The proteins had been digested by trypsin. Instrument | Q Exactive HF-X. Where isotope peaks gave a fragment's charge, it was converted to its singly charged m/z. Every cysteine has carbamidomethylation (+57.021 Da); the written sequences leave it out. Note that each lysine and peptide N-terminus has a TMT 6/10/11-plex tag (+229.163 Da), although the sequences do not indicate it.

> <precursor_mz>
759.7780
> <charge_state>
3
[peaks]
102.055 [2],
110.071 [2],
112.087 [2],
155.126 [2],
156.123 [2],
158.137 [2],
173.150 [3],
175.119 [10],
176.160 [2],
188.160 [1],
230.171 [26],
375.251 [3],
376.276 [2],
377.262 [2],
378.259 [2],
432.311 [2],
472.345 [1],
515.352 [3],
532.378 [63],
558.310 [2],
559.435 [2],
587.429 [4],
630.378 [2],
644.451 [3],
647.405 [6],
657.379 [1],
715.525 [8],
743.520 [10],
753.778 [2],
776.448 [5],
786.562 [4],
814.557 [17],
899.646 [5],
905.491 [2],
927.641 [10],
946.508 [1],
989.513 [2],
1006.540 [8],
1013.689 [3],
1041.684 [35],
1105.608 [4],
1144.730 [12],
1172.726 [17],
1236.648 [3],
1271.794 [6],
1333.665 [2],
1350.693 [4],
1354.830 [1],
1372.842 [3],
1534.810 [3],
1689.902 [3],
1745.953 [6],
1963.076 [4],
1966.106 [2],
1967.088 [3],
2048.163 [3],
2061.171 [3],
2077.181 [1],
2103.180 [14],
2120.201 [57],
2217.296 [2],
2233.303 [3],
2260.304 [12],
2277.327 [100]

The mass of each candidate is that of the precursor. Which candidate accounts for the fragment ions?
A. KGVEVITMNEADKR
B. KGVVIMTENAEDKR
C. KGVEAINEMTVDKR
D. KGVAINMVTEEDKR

Option D. Per candidate, the matched b and y ions number 9 for A, 10 for B, 9 for C and 20 for D.

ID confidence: near certain, 99%
Annotation: E immonium = 102.055, R-NH3 immonium = 112.087, y1 = 175.119, tag ion = 230.171, y2-NH3 = 515.352, y2 = 532.378, a1 = 559.435, b1 = 587.429, y3-NH3 = 630.378, b2 = 644.451, y3 = 647.405, a3 = 715.525, b3 = 743.520, precursor-H2O+++ = 753.778, y4 = 776.448, a4 = 786.562, b4 = 814.557, a5 = 899.646, y5 = 905.491, b5 = 927.641, y6-NH3 = 989.513, y6 = 1006.540, a6 = 1013.689, b6 = 1041.684, y7 = 1105.608, a7 = 1144.730, b7 = 1172.726, y8 = 1236.648, b8 = 1271.794, y9-NH3 = 1333.665, y9 = 1350.693, b9-H2O = 1354.830, b9 = 1372.842, y11 = 1534.810, b12 = 1745.953, precursor = 2277.327